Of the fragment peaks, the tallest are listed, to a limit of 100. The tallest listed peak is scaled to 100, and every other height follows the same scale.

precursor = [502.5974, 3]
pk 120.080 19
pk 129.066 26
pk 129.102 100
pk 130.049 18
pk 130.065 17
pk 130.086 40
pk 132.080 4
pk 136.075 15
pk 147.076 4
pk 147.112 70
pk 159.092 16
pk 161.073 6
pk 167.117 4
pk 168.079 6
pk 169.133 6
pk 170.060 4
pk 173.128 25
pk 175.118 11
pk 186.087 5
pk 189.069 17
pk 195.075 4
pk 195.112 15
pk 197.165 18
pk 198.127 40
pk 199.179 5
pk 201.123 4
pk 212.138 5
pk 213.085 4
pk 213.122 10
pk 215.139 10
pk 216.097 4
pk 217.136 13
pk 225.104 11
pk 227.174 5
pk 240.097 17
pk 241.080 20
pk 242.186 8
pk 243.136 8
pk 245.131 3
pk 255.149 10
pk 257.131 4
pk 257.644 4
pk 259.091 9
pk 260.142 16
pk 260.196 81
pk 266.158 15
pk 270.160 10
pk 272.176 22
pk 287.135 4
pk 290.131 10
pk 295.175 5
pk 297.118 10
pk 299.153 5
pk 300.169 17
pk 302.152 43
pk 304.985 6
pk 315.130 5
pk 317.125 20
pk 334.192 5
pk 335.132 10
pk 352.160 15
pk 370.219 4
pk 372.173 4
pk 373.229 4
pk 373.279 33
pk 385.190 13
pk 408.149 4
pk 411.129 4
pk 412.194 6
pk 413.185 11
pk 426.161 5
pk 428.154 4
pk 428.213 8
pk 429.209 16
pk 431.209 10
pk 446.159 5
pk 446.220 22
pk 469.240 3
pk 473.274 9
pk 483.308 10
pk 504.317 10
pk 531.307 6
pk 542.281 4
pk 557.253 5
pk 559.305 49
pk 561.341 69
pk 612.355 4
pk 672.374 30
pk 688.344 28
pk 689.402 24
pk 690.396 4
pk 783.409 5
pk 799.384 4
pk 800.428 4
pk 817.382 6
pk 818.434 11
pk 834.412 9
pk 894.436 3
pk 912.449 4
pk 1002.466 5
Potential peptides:
1) KMWLEEQGMILK (confident)
Modified residues: none | Molecular formula: C68H112N16O18S2 | Precursor error: -5.2 ppm | Intensity explained: 54% | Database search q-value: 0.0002 | Stretches of unproven order: K1-M2
Peak labels: y1-H2O+ 129.102; y1-NH3+ 130.086; y1+ 147.112; imm(W) 159.092; y2-H2O+ 242.186; b2+ 260.142; y2+ 260.196; int. EQG-H2O 297.118; int. GMI 302.152; int. EQG 315.130; int. QGM 317.125; int. LEE 372.173; y3+ 373.279; b3-H2O+ 428.213; int. WLE 429.209; int. MWL 431.209; b3+ 446.220; y4+ 504.317; a4+ 531.307; b4-NH3+ 542.281; b4+ 559.305; y5+ 561.341; y6-NH3+ 672.374; b5+ 688.344; y6+ 689.402; b6-H2O+ 799.384; y7-H2O+ 800.428; b6+ 817.382; y7+ 818.434; b8+ 1002.466

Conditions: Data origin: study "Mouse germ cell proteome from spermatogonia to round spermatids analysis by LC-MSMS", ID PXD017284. Organism(s): Mus musculus. The sample: material: male germ cells; fraction: fraction 4. The protease used was trypsin. For these measurements the instrument was Q Exactive HF and fragmentation was done by HCD.